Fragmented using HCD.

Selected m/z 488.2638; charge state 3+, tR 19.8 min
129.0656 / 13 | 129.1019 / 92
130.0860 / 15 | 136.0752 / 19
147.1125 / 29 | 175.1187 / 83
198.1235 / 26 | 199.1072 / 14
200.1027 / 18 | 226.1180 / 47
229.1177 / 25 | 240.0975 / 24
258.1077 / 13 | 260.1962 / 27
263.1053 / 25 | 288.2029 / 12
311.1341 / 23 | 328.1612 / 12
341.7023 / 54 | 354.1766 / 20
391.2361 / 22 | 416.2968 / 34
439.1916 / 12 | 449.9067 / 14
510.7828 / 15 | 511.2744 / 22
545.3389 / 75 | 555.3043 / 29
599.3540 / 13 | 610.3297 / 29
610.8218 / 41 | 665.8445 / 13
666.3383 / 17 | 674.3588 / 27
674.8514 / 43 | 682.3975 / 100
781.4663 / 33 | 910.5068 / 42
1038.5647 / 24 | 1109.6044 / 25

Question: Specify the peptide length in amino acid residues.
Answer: Residues: 12.

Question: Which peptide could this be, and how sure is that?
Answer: PQQAQEVHEKLR
Chance of being right: 0.99

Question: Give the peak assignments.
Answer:
m/z 175.1187: y1
m/z 288.2029: y2
m/z 416.2968: y3
m/z 545.3389: y4
m/z 682.3975: y5
m/z 341.7023: y5++
m/z 781.4663: y6
m/z 391.2361: y6++
m/z 910.5068: y7
m/z 1038.5647: y8
m/z 1109.6044: y9
m/z 555.3043: y9++
m/z 226.1180: b2
m/z 354.1766: b3
m/z 510.7828: y8-H2O++
m/z 511.2744: y8-NH3++
m/z 610.3297: y10-H2O++
m/z 610.8218: y10-NH3++
m/z 674.3588: y11-H2O++
m/z 674.8514: y11-NH3++
m/z 198.1235: a2
m/z 200.1027: int(QA)
m/z 229.1177: int(EV)
m/z 240.0975: int(QE-H2O)
m/z 258.1077: int(QE)
m/z 328.1612: int(QQA)